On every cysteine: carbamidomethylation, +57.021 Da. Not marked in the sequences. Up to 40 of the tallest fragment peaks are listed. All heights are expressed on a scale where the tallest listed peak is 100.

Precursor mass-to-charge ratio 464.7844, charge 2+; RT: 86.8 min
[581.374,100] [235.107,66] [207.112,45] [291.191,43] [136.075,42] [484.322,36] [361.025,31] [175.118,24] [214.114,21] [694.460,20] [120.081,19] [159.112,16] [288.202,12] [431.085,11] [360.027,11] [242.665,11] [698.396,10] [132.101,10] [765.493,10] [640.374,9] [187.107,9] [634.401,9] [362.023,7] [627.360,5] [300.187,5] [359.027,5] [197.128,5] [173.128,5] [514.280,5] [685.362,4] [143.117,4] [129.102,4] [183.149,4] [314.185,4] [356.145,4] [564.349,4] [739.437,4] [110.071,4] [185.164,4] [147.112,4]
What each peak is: y1 +R = 175.12 | y2 +I = 288.20 | y4 +PV = 484.32 | y4++ = 242.67 | y5 +P = 581.37 | y5++ = 291.19 | y6 +L = 694.46 | y7 +A = 765.49 | b2 +YA = 235.11 | y5-NH3 = 564.35 | a2 = 207.11 | int(PV) = 197.13 | imm. Y = 136.08
Candidate: YALPPVIR - 99%
PTMs: none
Calculated monoisotopic mass: 927.5542 Da
Explained intensity: 65%
Neutral mass: 927.554 Da
Order not shown by the fragments: P5-V6

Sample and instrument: Digestion of the proteins employed trypsin. Recorded on Q Exactive HF.